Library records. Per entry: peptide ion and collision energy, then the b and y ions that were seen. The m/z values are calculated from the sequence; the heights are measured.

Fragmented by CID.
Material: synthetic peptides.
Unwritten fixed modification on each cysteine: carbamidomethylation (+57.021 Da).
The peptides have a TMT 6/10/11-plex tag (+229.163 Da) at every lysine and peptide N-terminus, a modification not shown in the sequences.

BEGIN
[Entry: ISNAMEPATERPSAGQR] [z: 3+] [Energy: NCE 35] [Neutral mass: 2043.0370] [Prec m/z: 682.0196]
m=308.16 h=2 "y6^2"
m=343.25 h=9 "b1"
m=360.20 h=1 "y3"
m=386.21 h=20 "y7^2"
m=430.29 h=4 "b2"
m=431.24 h=3 "y4"
m=450.74 h=2 "y8^2"
m=501.26 h=2 "y9^2"
m=518.27 h=2 "y5"
m=536.78 h=2 "y10^2"
m=544.33 h=9 "b3"
m=585.30 h=100 "y11^2"
m=615.32 h=61 "y6"
m=649.83 h=2 "y12^2"
m=715.35 h=22 "y13^2"
m=746.41 h=22 "b5"
m=750.86 h=6 "y14^2"
m=771.42 h=4 "y7"
m=807.89 h=8 "y15^2"
m=842.93 h=7 "b14^2"
m=851.40 h=55 "y16^2"
m=871.44 h=3 "b15^2"
m=875.45 h=79 "b6"
m=900.46 h=1 "y8"
m=935.47 h=36 "b16^2"
m=1043.54 h=3 "b8"
m=1169.60 h=2 "y11"
m=1273.63 h=4 "b10"
END

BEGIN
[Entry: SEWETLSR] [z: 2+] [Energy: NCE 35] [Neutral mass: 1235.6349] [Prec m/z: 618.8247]
m=175.12 h=4 "y1"
m=262.15 h=3 "y2"
m=317.20 h=14 "b1"
m=375.24 h=4 "y3"
m=446.24 h=51 "b2"
m=476.28 h=81 "y4"
m=605.33 h=9 "y5"
m=632.32 h=22 "b3"
m=761.37 h=100 "b4"
m=791.40 h=61 "y6"
m=862.41 h=50 "b5"
m=920.45 h=17 "y7"
m=975.50 h=35 "b6"
m=1062.53 h=38 "b7"
END

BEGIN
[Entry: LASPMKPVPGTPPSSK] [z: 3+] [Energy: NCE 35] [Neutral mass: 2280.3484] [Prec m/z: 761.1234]
m=324.20 h=1 "y4^2"
m=343.25 h=4 "b1"
m=372.73 h=9 "y5^2"
m=376.28 h=3 "y1"
m=414.29 h=7 "b2"
m=463.31 h=2 "y2"
m=500.29 h=6 "y8^2"
m=501.32 h=7 "b3"
m=543.84 h=33 "b6^2"
m=550.34 h=3 "y3"
m=592.37 h=4 "b7^2"
m=641.90 h=100 "b8^2"
m=647.39 h=7 "y4"
m=690.43 h=2 "b9^2"
m=718.94 h=6 "b10^2"
m=729.42 h=8 "b5"
m=744.45 h=36 "y5"
m=769.46 h=6 "b11^2"
m=776.98 h=2 "y11^2"
m=845.49 h=4 "y6"
m=891.02 h=7 "y13^2"
m=902.51 h=2 "y7"
m=910.03 h=2 "b14^2"
m=934.54 h=6 "y14^2"
m=953.55 h=1 "b15^2"
m=970.06 h=7 "y15^2"
m=999.57 h=39 "y8"
m=1086.67 h=3 "b6"
m=1195.69 h=8 "y10"
m=1282.80 h=5 "b8"
m=1537.92 h=2 "b11"
END

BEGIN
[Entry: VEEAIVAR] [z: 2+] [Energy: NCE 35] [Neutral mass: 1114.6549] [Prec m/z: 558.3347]
m=175.12 h=32 "y1"
m=229.66 h=17 "y4^2"
m=246.16 h=5 "y2"
m=329.24 h=27 "b1"
m=345.22 h=6 "y3"
m=458.31 h=53 "y4"
m=529.35 h=70 "y5"
m=587.32 h=49 "b3"
m=658.36 h=88 "b4"
m=771.45 h=100 "b5"
m=787.43 h=60 "y7"
m=870.51 h=65 "b6"
m=941.55 h=70 "b7"
END

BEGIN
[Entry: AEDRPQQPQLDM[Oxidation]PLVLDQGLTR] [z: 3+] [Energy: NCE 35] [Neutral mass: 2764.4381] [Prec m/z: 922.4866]
m=527.78 h=1 "b7^2"
m=545.28 h=3 "b3"
m=556.33 h=1 "y10^2"
m=574.33 h=7 "y5"
m=576.30 h=1 "b8^2"
m=689.36 h=1 "y6"
m=696.88 h=1 "b10^2"
m=754.39 h=12 "b11^2"
m=802.44 h=1 "y7"
m=827.91 h=3 "b12^2"
m=901.51 h=100 "y8"
m=982.51 h=1 "b15^2"
m=1039.05 h=1 "b16^2"
m=1096.56 h=11 "b17^2"
m=1111.65 h=5 "y10"
m=1258.68 h=5 "y11"
m=1296.17 h=2 "b21^2"
END

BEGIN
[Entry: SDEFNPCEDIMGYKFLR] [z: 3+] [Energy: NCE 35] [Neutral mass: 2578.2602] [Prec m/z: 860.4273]
m=288.20 h=2 "y2"
m=317.20 h=4 "b1"
m=396.77 h=1 "y4^2"
m=432.23 h=34 "b2"
m=435.27 h=5 "y3"
m=478.30 h=10 "y5^2"
m=506.81 h=9 "y6^2"
m=561.27 h=16 "b3"
m=572.33 h=16 "y7^2"
m=628.87 h=99 "y8^2"
m=686.39 h=27 "y9^2"
m=708.34 h=15 "b4"
m=750.91 h=11 "y10^2"
m=792.53 h=9 "y4"
m=822.38 h=100 "b5"
m=830.92 h=14 "y11^2"
m=879.45 h=43 "y12^2"
m=919.44 h=2 "b6"
m=936.47 h=18 "y13^2"
m=955.59 h=6 "y5"
m=1010.01 h=27 "y14^2"
m=1012.61 h=26 "y6"
m=1073.01 h=11 "b14^2"
m=1074.53 h=48 "y15^2"
m=1079.47 h=8 "b7"
m=1132.04 h=10 "y16^2"
m=1143.65 h=21 "y7"
m=1146.54 h=14 "b15^2"
m=1203.08 h=69 "b16^2"
m=1208.51 h=10 "b8"
m=1256.74 h=10 "y8"
m=1323.54 h=49 "b9"
m=1371.77 h=5 "y9"
m=1436.62 h=8 "b10"
m=1500.81 h=5 "y10"
m=1567.66 h=1 "b11"
m=1624.68 h=1 "b12"
m=1660.84 h=2 "y11"
m=1757.89 h=2 "y12"
END